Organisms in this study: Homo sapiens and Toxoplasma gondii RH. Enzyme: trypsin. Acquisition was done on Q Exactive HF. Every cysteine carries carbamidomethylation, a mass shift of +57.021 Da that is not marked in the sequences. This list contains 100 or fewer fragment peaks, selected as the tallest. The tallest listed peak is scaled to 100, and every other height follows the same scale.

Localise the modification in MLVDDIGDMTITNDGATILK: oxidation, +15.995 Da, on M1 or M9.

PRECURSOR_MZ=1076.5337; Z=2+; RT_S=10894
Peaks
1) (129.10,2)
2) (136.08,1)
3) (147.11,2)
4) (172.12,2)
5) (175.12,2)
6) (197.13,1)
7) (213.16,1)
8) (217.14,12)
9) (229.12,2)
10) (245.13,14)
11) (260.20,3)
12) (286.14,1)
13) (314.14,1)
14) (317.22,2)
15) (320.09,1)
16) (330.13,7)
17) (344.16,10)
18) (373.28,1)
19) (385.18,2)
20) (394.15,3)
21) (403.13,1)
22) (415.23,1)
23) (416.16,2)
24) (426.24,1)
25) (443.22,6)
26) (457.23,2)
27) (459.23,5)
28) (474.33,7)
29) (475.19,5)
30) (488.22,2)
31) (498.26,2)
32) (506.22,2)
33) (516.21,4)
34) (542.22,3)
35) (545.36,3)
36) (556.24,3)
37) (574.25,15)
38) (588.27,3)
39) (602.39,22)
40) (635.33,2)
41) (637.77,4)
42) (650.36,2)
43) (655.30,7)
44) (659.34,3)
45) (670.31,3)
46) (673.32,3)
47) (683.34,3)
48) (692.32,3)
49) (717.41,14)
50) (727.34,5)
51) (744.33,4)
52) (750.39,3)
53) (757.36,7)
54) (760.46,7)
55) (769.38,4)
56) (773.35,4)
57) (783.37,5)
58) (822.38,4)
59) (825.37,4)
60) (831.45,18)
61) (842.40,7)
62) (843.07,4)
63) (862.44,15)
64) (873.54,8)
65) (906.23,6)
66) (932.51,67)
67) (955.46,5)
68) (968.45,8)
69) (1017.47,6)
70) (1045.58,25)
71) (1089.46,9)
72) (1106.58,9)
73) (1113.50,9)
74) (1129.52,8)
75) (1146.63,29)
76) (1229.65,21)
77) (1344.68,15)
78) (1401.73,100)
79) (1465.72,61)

The peptide is MLVDDIGDM(ox)TITNDGATILK, with the modification on M9. Agreement with b2 at 245.13, b5 at 574.25 and y14 at 1465.72 is found for M9 but not for M1.

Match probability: 99%
Peak assignments: 147.11 is y1, 260.20 is y2, 373.28 is y3, 474.33 is y4, 545.36 is y5, 602.39 is y6, 717.41 is y7, 831.45 is y8, 932.51 is y9, 1045.58 is y10, 1146.63 is y11, 1465.72 is y14, 245.13 is b2, 459.23 is b4, 574.25 is b5, 129.10 is y1-18, 1401.73 is y14-64, 556.24 is b5-18, 1089.46 is b10-18, 217.14 is a2, 213.16 is int LV, 229.12 is int DI, 286.14 is int DIG, 320.09 is int GDM(ox), 330.13 is int VDD